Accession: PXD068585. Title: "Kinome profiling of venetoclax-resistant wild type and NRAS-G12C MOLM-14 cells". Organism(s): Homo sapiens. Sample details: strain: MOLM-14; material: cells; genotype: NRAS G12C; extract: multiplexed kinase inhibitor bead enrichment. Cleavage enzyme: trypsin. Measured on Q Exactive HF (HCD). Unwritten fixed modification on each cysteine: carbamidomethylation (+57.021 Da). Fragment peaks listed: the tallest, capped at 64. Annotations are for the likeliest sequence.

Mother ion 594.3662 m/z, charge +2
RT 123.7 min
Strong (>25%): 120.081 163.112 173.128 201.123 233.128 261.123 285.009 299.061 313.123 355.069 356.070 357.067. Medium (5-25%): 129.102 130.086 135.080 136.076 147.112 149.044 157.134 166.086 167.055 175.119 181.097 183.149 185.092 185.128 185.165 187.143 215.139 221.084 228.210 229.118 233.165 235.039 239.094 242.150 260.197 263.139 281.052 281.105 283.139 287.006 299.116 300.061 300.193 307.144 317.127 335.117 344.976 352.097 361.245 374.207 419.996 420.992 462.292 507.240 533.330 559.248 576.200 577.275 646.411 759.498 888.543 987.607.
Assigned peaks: [(147.11, "y1"), (260.20, "y2"), (361.25, "y3"), (462.29, "y4"), (533.33, "y5"), (646.41, "y6"), (759.50, "y7"), (888.54, "y8"), (987.61, "y9"), (201.12, "b2"), (300.19, "b3"), (129.10, "y1-H2O"), (130.09, "y1-NH3"), (173.13, "a2")]
Proposed peptide: SLVELLATTLK
Certainty: confident, 99%
Not ruled out: -
Modifications: none; Calculated mass: 1186.7173 Da; Intensity explained: 24%; Backbone bonds with an ion: 9 of 10; Organism: Homo sapiens; Neutral mass: 1186.718 Da; Specificity: one end was not made by the enzyme; Residues whose order the peaks leave open: S1-L2